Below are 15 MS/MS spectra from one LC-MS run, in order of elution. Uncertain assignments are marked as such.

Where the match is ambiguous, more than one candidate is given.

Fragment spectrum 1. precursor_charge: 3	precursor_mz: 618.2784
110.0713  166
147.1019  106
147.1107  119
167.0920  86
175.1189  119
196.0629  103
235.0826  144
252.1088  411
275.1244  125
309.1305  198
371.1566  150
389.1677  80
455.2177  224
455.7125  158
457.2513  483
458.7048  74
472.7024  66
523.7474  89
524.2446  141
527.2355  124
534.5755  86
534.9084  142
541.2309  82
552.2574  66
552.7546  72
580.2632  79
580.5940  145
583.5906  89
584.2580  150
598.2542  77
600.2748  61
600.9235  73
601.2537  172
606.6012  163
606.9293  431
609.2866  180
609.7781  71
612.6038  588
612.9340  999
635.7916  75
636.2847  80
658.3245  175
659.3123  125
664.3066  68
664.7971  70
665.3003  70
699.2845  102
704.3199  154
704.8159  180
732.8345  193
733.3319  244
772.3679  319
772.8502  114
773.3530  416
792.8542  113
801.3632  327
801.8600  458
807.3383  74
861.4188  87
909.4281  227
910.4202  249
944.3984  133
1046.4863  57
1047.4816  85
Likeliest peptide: NHHH(cam)SHHHNSNGPQR (0.45); alternatively NHHHSH(cam)HHNSNGPQR (0.25)
Precursor neutral mass: 1851.813 Da
Annotation for the leading candidate:
imm. H: 110.0713
y1: 175.1189
b2-NH3: 235.0826
b2: 252.1088
b3-H2O: 371.1566
b3: 389.1677
y8++: 455.2177
y4: 457.2513
b7++: 472.7024
y9++: 523.7474
y13+++: 534.5755
y13+++ iso1: 534.9084
b8++: 541.2309
y14+++: 580.2632
y14+++ iso1: 580.5940
b9++: 598.2542
p-NH3+++: 612.6038
p-NH3+++ iso1: 612.9340
y11++: 635.7916
y6: 658.3245
y12++: 732.8345
y12++ iso1: 733.3319
y7: 772.3679
y13-NH3++: 792.8542
y13++: 801.3632
y13++ iso1: 801.8600
b6: 807.3383
y8: 909.4281
b7: 944.3984
y9: 1046.4863

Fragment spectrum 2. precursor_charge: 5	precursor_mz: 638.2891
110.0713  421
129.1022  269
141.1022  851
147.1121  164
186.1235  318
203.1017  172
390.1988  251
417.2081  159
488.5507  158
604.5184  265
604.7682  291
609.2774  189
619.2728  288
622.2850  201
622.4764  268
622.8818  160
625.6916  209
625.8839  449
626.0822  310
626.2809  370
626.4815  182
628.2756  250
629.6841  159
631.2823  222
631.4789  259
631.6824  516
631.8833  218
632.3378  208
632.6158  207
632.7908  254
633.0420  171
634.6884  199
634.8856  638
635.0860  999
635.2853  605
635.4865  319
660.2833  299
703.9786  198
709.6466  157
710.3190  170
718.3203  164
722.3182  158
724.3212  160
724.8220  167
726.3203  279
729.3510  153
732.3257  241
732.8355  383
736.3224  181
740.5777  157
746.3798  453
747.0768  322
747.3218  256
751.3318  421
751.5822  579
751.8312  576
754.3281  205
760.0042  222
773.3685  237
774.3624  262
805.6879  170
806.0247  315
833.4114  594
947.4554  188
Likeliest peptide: K(cam)TEDEIHEDTAHLM(ox)TTSNNNSNNKNEK (0.60)
Precursor neutral mass: 3186.409 Da
Annotation:
imm. H: 110.0713
y1-H2O: 129.1022
y1: 147.1121
y3: 390.1988
y7++: 417.2081
b12+++: 488.5507
b10-H2O++: 619.2728
b10++: 628.2756
y5: 632.3378
p-H2O^5: 634.6884
p-NH3^5: 634.8856
p-NH3^5 iso1: 635.0860
p-NH3^5 iso2: 635.2853
p-NH3^5 iso3: 635.4865
b5: 660.2833
b18+++: 709.6466
y13-NH3++: 724.3212
y13-NH3++ iso1: 724.8220
y6-NH3: 729.3510
b12++: 732.3257
y13++: 732.8355
y6: 746.3798
y20+++: 760.0042
b6: 773.3685
y21+++: 805.6879
y21+++ iso1: 806.0247
y7: 833.4114
y8: 947.4554

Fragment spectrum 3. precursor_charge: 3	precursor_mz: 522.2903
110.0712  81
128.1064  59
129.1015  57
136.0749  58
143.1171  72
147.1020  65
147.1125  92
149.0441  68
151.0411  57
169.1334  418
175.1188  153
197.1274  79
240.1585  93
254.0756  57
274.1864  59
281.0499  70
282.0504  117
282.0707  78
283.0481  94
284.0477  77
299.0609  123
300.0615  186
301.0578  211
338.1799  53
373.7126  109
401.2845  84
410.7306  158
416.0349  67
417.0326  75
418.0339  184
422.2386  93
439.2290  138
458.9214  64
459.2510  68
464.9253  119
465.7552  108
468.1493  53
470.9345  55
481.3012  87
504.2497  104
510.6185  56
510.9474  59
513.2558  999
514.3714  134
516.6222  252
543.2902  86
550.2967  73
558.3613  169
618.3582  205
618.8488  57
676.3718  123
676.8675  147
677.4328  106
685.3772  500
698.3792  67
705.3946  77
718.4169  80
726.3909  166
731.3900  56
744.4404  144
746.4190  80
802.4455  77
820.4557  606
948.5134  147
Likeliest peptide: LSEHLNH(cam)YILLR (0.25); alternatively LSEH(cam)LNHYILLR (0.15)
Precursor neutral mass: 1563.849 Da
Annotation for the leading candidate:
imm. H: 110.0712
imm. Y: 136.0749
y1: 175.1188
y3: 401.2845
y4: 514.3714
y9++: 618.3582
y5: 677.4328
y11++: 726.3909

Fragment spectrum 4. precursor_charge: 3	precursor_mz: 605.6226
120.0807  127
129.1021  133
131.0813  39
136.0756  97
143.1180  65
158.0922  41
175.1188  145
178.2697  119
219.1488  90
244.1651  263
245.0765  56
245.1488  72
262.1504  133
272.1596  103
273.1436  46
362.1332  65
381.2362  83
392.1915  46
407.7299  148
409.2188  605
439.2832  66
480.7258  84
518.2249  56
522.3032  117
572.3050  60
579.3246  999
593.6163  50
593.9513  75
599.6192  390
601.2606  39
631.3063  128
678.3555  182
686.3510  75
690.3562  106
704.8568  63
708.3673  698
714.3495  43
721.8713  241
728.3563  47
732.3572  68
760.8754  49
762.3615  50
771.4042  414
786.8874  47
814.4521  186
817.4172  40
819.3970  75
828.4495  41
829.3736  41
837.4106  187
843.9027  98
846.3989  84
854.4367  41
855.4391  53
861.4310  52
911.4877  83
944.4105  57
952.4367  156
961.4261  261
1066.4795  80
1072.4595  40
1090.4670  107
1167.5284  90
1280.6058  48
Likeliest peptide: QN(deam)YKLTNDEEGIFSR (0.95)
Formula: C78H119N21O29; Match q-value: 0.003; Source protein: Condensin complex subunit 3 (YCG1, Q06680); Organism: Saccharomyces cerevisiae; Precursor neutral mass: 1813.846 Da; Order not fixed by the main ion series: N2-Y3
Annotation:
imm. F: 120.0807
imm. Y: 136.0756
y1-NH3: 158.0922
y1: 175.1188
int(DE): 245.0765
y2: 262.1504
y3-NH3: 392.1915
y3: 409.2188
b8-H2O++: 480.7258
b4-NH3: 518.2249
y4: 522.3032
y5: 579.3246
p-H2O+++: 599.6192
b5-NH3: 631.3063
y6-H2O: 690.3562
y12++: 704.8568
y6: 708.3673
b6-NH3: 732.3572
y7-H2O: 819.3970
y7: 837.4106
y14++: 843.9027
b7-NH3: 846.3989
y8: 952.4367
b8-NH3: 961.4261
y9: 1066.4795
b9-NH3: 1090.4670
y10: 1167.5284
y11: 1280.6058

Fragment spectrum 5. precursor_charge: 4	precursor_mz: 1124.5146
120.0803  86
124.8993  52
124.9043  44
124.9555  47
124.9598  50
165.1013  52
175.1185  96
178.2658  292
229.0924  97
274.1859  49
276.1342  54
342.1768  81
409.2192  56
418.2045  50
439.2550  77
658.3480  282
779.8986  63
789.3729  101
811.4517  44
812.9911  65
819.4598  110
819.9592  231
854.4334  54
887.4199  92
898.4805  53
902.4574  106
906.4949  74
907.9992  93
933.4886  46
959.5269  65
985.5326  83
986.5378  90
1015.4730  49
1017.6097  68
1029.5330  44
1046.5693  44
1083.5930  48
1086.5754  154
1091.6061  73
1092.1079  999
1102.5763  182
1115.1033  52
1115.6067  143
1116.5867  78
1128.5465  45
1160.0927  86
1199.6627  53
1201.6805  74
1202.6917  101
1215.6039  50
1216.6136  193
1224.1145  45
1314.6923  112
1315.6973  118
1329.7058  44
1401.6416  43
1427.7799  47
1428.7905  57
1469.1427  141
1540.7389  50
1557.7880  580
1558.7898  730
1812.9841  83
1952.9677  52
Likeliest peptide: FQDEEQTEHLTELSDN(deam)EENFEATRTLVASIQNDPSAEVR at M+2 (0.40); alternatively FQDEEQTEHLTELSDNEEN(deam)FEATRTLVASIQNDPSAEVR at M+2 (0.30); alternatively FQDEEQ(deam)TEHLTELSDNEENFEATRTLVASIQNDPSAEVR at M+2 (0.10); alternatively FQDEEQTEHLTELSDNEENFEATRTLVASIQNDPSAEVR at M+3 (0.05)
Source protein: Condensin complex subunit 3 (YCG1, Q06680); Organism: Saccharomyces cerevisiae; Precursor neutral mass: 4494.029 Da (M+2 peak)
Annotation for the leading candidate:
imm. F: 120.0803
y1: 175.1185
y2: 274.1859
b2: 276.1342
y6: 658.3480
y8: 887.4199
y9: 1015.4730
y20++: 1102.5763
y10: 1128.5465
y11: 1215.6039
y11 iso1: 1216.6136
y22++: 1224.1145

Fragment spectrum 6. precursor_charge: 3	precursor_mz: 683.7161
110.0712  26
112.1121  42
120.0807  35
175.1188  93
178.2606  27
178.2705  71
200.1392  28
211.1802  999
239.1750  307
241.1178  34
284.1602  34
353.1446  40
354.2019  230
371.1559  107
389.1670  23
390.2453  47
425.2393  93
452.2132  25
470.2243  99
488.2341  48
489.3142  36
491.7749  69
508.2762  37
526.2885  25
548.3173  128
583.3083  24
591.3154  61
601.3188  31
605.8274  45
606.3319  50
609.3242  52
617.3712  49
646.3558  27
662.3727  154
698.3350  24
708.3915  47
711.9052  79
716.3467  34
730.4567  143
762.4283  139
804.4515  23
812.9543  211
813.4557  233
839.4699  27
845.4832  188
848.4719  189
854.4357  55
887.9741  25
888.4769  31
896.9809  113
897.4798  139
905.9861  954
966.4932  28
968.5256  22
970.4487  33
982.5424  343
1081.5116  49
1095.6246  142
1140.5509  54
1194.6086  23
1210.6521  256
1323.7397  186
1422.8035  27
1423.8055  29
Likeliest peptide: (+26)-LVDATTVIDIHDLQVSKR (0.70)
Precursor neutral mass: 2048.126 Da
Annotation:
imm. H: 110.0712
a1: 112.1121
y1: 175.1188
a2: 211.1802
b2: 239.1750
b3: 354.2019
int(DATT): 389.1670
y3: 390.2453
b4: 425.2393
y4: 489.3142
y8++: 491.7749
b5-H2O: 508.2762
b5: 526.2885
y9++: 548.3173
y10++: 605.8274
y10++ iso1: 606.3319
b6-H2O: 609.3242
y5: 617.3712
y11++: 662.3727
b7-H2O: 708.3915
y12++: 711.9052
y6: 730.4567
y13++: 762.4283
y14++: 812.9543
y14++ iso1: 813.4557
y15-H2O++: 839.4699
y7: 845.4832
y15++: 848.4719
y16-H2O++: 896.9809
y16-NH3++: 897.4798
y16++: 905.9861
y8: 982.5424
y9: 1095.6246
y10: 1210.6521
y11: 1323.7397
y12: 1422.8035
y12 iso1: 1423.8055

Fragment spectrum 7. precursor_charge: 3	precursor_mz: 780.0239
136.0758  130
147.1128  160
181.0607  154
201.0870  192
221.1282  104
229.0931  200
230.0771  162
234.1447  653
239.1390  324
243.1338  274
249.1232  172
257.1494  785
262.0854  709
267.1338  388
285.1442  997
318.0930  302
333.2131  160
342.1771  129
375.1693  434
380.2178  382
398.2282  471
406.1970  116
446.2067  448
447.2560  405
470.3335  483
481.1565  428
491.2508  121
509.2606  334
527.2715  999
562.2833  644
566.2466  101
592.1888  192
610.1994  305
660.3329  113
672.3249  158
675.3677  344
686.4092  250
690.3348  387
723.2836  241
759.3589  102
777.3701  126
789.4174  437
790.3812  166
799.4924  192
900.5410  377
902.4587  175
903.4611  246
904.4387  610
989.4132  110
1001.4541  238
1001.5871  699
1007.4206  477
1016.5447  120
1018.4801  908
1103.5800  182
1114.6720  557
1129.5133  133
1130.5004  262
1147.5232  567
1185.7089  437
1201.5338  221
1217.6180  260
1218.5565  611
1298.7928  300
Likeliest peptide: (ac)-ELLEYSDDIAENDNLDNVSK (0.45)
Precursor neutral mass: 2337.050 Da
Annotation:
imm. Y: 136.0758
y1: 147.1128
int(AE): 201.0870
int(ND): 230.0771
y2: 234.1447
int(LE): 243.1338
a2: 257.1494
b2-H2O: 267.1338
b2: 285.1442
int(SDD): 318.0930
y3: 333.2131
b3-H2O: 380.2178
b3: 398.2282
int(LEY): 406.1970
y4: 447.2560
int(YSDD): 481.1565
b4-H2O: 509.2606
b4: 527.2715
y5: 562.2833
b5-H2O: 672.3249
y6: 675.3677
b5: 690.3348
b6-H2O: 759.3589
b6: 777.3701
y7: 789.4174
y8: 904.4387
b8-H2O: 989.4132
y9-NH3: 1001.4541
b8: 1007.4206
y9: 1018.4801
y10-H2O: 1129.5133
y10-NH3: 1130.5004
y10: 1147.5232
y11-NH3: 1201.5338
y11: 1218.5565

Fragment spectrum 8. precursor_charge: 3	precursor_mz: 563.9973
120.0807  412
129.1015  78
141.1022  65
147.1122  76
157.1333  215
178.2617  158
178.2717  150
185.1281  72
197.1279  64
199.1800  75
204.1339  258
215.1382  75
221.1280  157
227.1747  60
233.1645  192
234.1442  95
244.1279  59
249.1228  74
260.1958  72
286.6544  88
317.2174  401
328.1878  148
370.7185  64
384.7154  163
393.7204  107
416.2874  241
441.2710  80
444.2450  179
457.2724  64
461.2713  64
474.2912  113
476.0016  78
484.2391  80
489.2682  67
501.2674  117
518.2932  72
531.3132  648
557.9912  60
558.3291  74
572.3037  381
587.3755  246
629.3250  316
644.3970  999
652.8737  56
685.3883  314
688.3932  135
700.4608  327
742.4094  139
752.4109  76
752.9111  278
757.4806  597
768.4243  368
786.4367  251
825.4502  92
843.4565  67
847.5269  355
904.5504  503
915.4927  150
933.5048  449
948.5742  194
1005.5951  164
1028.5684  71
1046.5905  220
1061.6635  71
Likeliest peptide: KDTVQLTFLIDVLK(cam) (0.75)
Precursor neutral mass: 1688.970 Da
Annotation:
imm. F: 120.0807
int(LT-H2O): 197.1279
int(LI-CO): 199.1800
y1: 204.1339
int(LT): 215.1382
int(TF-CO): 221.1280
int(LI): 227.1747
b2: 244.1279
int(TF): 249.1228
b5++: 286.6544
y2: 317.2174
int(IDV): 328.1878
b7-H2O++: 384.7154
b7++: 393.7204
y3: 416.2874
int(LIDV): 441.2710
b4: 444.2450
int(FLID): 489.2682
y4: 531.3132
p-H2O+++: 557.9912
p-H2O+++ iso1: 558.3291
b5: 572.3037
y5: 644.3970
b6: 685.3883
y6: 757.4806
b7-H2O: 768.4243
b7: 786.4367
y7: 904.5504
b8-H2O: 915.4927
b8: 933.5048
y8: 1005.5951
b9-H2O: 1028.5684
b9: 1046.5905

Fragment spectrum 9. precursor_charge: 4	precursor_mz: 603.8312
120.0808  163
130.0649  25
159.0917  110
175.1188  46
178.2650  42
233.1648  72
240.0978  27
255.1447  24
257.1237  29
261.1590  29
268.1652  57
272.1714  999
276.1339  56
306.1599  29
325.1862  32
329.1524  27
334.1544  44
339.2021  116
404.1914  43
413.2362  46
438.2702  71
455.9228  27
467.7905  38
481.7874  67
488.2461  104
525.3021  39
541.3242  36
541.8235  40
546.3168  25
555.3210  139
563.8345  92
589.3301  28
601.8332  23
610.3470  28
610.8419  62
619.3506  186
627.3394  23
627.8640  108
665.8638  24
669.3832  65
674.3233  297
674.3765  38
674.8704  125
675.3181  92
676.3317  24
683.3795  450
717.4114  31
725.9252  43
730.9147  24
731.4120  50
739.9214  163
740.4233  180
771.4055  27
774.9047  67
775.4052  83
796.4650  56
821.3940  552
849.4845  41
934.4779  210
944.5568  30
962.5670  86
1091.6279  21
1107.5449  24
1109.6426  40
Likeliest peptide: EAMLKPNIIVQQLLFWTDPR (0.40)
Precursor neutral mass: 2411.296 Da
Annotation:
imm. F: 120.0808
imm. W: 159.0917
y1: 175.1188
int(LF-CO): 233.1648
y2-NH3: 255.1447
int(QQ): 257.1237
int(LF): 261.1590
y2: 272.1714
int(FW-CO): 306.1599
int(PNI): 325.1862
y5-NH3++: 329.1524
int(FW): 334.1544
int(PNII): 438.2702
y4: 488.2461
b10-H2O++: 546.3168
b10++: 555.3210
b11-H2O++: 610.3470
b11-NH3++: 610.8419
b11++: 619.3506
y5: 674.3233
b12-H2O++: 674.3765
b12-NH3++: 674.8704
b12++: 683.3795
b13-H2O++: 730.9147
b13-NH3++: 731.4120
b13++: 739.9214
b13++ iso1: 740.4233
b14++: 796.4650
y6: 821.3940
y7: 934.4779
b10-H2O: 1091.6279
b10: 1109.6426

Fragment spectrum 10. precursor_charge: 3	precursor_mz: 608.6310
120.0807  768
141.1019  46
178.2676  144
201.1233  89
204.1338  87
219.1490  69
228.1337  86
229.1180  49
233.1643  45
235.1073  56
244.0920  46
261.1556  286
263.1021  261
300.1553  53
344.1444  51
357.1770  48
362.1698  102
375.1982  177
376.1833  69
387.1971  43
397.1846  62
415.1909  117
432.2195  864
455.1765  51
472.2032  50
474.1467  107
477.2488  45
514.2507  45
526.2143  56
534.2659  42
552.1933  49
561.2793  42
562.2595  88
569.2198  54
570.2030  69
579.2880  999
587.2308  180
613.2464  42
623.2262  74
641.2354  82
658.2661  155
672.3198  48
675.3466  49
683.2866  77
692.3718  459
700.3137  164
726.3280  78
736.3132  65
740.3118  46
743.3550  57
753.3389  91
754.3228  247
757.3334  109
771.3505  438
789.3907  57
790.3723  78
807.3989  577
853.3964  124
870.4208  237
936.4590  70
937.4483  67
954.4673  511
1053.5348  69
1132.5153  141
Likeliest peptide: unknown
Precursor neutral mass: 1822.871 Da

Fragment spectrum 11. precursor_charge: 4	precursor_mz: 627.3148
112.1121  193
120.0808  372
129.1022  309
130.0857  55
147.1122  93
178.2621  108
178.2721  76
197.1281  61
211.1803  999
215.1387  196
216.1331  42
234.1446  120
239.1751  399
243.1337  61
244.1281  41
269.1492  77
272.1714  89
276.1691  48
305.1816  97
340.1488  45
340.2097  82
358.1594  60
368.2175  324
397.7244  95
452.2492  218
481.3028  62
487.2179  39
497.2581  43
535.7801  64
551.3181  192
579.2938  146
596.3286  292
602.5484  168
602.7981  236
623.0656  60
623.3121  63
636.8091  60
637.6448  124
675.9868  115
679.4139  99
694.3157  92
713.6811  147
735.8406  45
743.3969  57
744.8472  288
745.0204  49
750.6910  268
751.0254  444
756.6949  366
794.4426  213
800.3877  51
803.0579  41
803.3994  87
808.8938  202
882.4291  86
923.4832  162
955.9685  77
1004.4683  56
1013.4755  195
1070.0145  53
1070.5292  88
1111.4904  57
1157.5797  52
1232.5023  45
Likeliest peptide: (+26)-VLEIDFFKTDDSFEDKVFASK (0.80)
Precursor neutral mass: 2505.230 Da
Annotation:
imm. F: 120.0808
y1-H2O: 129.1022
y1-NH3: 130.0857
y1: 147.1122
a2: 211.1803
int(LE-CO): 215.1387
y2-H2O: 216.1331
y2: 234.1446
b2: 239.1751
int(LE): 243.1337
int(DK): 244.1281
int(FK): 276.1691
y3: 305.1816
int(EID-H2O): 340.1488
y6++: 340.2097
int(EID): 358.1594
b3: 368.2175
y7++: 397.7244
y4: 452.2492
b4: 481.3028
y9++: 535.7801
y5: 551.3181
y10++: 579.2938
b5: 596.3286
y11++: 636.8091
y16+++: 637.6448
y17+++: 675.9868
y6: 679.4139
y12++: 694.3157
y18+++: 713.6811
y13-H2O++: 735.8406
b6: 743.3969
y13++: 744.8472
y19+++: 756.6949
y7: 794.4426
y14-NH3++: 800.3877
y14++: 808.8938
y15++: 882.4291
y8: 923.4832
y16++: 955.9685
y17-H2O++: 1004.4683
y17++: 1013.4755
y18++: 1070.0145
y10: 1157.5797

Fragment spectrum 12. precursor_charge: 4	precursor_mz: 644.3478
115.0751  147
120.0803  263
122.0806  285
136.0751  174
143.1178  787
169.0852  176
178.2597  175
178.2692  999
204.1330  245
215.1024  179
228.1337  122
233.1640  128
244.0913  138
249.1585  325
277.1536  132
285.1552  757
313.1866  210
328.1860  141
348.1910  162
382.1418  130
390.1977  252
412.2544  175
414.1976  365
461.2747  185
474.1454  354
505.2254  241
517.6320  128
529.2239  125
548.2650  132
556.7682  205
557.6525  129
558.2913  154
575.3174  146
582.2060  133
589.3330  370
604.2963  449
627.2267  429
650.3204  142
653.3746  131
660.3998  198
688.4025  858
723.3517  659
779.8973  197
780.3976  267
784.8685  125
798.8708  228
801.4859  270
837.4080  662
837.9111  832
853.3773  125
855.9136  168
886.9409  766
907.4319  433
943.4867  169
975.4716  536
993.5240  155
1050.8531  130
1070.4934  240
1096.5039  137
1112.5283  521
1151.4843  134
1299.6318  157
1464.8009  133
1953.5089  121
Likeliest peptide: YIALQVIVDIFSVHGNTVVDGEGK at M+1 (0.99)
Formula: C117H185N29O36; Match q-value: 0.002; Source protein: Condensin complex subunit 3 (YCG1, Q06680); Organism: Saccharomyces cerevisiae; Precursor neutral mass: 2573.362 Da (M+1 peak); Order not fixed by the main ion series: Y1-I2, F11-V13, G15-V18, G21-E22, G23-K24
Annotation:
imm. F: 120.0803
imm. Y: 136.0751
y2: 204.1330
int(VD): 215.1024
int(QV): 228.1337
int(GEG): 244.0913
a2: 249.1585
b2: 277.1536
int(ALQ): 313.1866
int(IVD): 328.1860
b3: 348.1910
y4: 390.1977
int(ALQV): 412.2544
b4: 461.2747
y5: 505.2254
y11++: 556.7682
b5: 589.3330
y6: 604.2963
b6: 688.4025
y14++: 723.3517
y15++: 779.8973
y15++ iso1: 780.3976
b7: 801.4859
y16++: 837.4080
y16++ iso1: 837.9111
y17++: 886.9409
y18++: 943.4867
y10: 975.4716
y11: 1112.5283

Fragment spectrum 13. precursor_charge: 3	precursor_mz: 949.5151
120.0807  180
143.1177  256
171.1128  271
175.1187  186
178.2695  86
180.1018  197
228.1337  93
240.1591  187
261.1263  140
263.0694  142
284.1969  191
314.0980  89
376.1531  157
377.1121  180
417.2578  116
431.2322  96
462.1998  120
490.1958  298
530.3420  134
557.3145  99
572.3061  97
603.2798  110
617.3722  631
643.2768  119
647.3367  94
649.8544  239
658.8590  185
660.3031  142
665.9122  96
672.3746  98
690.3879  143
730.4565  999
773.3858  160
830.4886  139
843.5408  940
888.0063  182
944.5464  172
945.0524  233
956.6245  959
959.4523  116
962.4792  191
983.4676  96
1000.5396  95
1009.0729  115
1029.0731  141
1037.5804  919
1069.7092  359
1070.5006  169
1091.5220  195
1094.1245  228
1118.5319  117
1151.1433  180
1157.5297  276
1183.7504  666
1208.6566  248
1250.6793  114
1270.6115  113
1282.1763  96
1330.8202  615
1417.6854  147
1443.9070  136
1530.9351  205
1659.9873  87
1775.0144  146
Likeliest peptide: AVIM(ox)DNIGEIDESLFNLLILSLNKR (0.99)
Formula: C126H212N32O40S; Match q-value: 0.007; Source protein: Condensin complex subunit 3 (YCG1, Q06680); Organism: Saccharomyces cerevisiae; Precursor neutral mass: 2845.523 Da; Order not fixed by the main ion series: A1-V2, N23-K24
Annotation:
imm. F: 120.0807
a2: 143.1177
b2: 171.1128
y1: 175.1187
int(NI): 228.1337
int(IM(ox)): 261.1263
int(M(ox)D): 263.0694
b3: 284.1969
int(IM(ox)D): 376.1531
int(M(ox)DN): 377.1121
y3: 417.2578
b4: 431.2322
int(IM(ox)DN): 490.1958
y4: 530.3420
y5: 617.3722
b6-NH3: 643.2768
b6: 660.3031
y11++: 665.9122
y6: 730.4565
b7: 773.3858
y14++: 830.4886
y7: 843.5408
y15++: 888.0063
y16++: 944.5464
y16++ iso1: 945.0524
y8: 956.6245
b9: 959.4523
y17++: 1009.0729
y18-NH3++: 1029.0731
y18++: 1037.5804
y9: 1069.7092
y19++: 1094.1245
y20++: 1151.1433
y10: 1183.7504
y21++: 1208.6566
y22++: 1282.1763
y11: 1330.8202
y12: 1443.9070
y13: 1530.9351
y14: 1659.9873
y15: 1775.0144

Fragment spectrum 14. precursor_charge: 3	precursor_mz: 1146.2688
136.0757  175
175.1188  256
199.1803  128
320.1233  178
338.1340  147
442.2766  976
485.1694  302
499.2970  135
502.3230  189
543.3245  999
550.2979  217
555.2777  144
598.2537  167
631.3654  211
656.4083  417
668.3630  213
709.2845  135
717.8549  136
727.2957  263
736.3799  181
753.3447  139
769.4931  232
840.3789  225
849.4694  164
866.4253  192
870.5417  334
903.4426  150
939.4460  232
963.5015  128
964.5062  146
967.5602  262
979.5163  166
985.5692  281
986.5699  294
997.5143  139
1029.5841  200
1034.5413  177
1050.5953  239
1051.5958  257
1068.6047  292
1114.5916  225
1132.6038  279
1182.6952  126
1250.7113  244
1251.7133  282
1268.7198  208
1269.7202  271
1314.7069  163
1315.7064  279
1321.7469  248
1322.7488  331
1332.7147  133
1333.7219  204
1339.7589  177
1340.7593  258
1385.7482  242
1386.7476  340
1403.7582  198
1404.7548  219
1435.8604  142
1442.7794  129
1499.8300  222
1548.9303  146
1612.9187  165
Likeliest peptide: SSYM(ox)LELVN(deam)TPLTEN(deam)ILIASLMDTLITPAVR (0.80)
Precursor neutral mass: 3435.785 Da
Annotation:
imm. Y: 136.0757
y1: 175.1188
b3-H2O: 320.1233
b3: 338.1340
y4: 442.2766
b4: 485.1694
y5: 543.3245
y10-NH3++: 550.2979
b5: 598.2537
y6: 656.4083
b6-H2O: 709.2845
b6: 727.2957
y7: 769.4931
b7: 840.3789
y8: 870.5417
b8: 939.4460
y9-H2O: 967.5602
y9: 985.5692
y9 iso1: 986.5699

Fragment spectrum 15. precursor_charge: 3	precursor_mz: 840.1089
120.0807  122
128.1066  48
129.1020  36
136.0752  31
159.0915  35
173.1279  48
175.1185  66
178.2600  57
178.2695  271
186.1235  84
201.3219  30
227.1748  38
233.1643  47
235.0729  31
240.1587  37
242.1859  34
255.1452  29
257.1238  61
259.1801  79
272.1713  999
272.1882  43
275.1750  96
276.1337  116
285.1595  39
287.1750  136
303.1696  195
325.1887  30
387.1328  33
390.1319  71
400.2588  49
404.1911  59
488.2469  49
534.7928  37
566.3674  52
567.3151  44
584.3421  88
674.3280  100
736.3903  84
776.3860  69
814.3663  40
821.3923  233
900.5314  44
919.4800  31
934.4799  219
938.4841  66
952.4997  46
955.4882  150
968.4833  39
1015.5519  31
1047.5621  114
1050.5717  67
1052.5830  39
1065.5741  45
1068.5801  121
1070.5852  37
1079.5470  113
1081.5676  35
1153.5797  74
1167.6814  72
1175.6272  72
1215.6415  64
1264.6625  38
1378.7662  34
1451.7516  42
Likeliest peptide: (ac)-EAM(ox)LKPNIIFQQLLFWTDPR (0.85)
Formula: C118H180N28O31S; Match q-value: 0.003; Source protein: Condensin complex subunit 3 (YCG1, Q06680); Organism: Saccharomyces cerevisiae; Precursor neutral mass: 2517.305 Da; Order not fixed by the main ion series: E1-M3, L4-I8, T17-D18
Annotation:
imm. F: 120.0807
imm. W: 159.0915
y1: 175.1185
int(II): 227.1748
int(LK): 242.1859
y2-NH3: 255.1452
int(QQ): 257.1238
y2: 272.1713
int(FQ): 276.1337
int(PNI): 325.1887
b3: 390.1319
int(FQQ): 404.1911
y4: 488.2469
b9++: 534.7928
b5-CH4SO: 567.3151
y5: 674.3280
b12++: 736.3903
y6: 821.3923
y7: 934.4799
b8: 955.4882
y8: 1047.5621
b9-H2O: 1050.5717
b9: 1068.5801
y9: 1175.6272
b10: 1215.6415

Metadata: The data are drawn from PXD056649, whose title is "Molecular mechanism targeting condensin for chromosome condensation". Organism: Saccharomyces cerevisiae. Recorded for this sample: material: recombinant Sgo1 (350-590) with Ycg1 (6-932, delta 499-555)-Brn1 (384-529); treatment: BS3 crosslinking; extract: gel band, trypsin digest. Digested with trypsin. Measurements were performed with Orbitrap Fusion Lumos as the instrument.